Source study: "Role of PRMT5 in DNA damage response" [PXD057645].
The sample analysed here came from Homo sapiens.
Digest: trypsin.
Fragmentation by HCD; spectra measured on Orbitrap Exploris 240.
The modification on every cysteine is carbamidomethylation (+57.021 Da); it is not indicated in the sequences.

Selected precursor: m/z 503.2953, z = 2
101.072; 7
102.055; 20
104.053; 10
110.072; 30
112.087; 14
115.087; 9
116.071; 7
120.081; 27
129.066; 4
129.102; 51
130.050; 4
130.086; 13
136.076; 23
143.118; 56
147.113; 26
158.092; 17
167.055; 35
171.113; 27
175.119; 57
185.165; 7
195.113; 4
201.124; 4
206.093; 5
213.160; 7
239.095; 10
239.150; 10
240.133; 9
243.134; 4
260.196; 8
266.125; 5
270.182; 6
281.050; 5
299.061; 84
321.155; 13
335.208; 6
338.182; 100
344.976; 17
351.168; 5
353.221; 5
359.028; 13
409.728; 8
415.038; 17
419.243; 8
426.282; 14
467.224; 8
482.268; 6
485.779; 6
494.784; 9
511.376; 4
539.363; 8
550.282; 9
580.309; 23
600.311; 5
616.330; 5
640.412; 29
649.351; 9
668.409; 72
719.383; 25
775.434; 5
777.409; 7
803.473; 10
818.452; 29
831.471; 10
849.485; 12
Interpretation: GLVRLEYR
Posterior probability: 0.99
Modifications: none | Calculated monoisotopic mass: 1004.5767 Da | Precursor error: -0.7 ppm | Matched intensity: 54% | Backbone bonds with an ion: 6 of 7 | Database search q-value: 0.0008 | Source protein: DNA repair nuclease/redox regulator APEX1 (APEX1, P27695) | Position in protein: 178-185 | Order not shown by the fragments: G1-L2
Fragment ions:
338.182 y2
668.409 b6
175.119 y1
143.118 a2
818.452 y6-NH3
640.412 a6
171.113 b2
719.383 y5-NH3
136.076 immonium Y
580.309 y4
102.055 immonium E
158.092 y1-NH3
426.282 b4
112.087 immonium R-NH3
321.155 y2-NH3
831.471 b7
803.473 a7
494.784 parent-NH3(2+)
409.728 y6-NH3(2+)
467.224 y3
539.363 b5
213.160 LV internal
185.165 LV-CO internal
270.182 b3
243.134 LE internal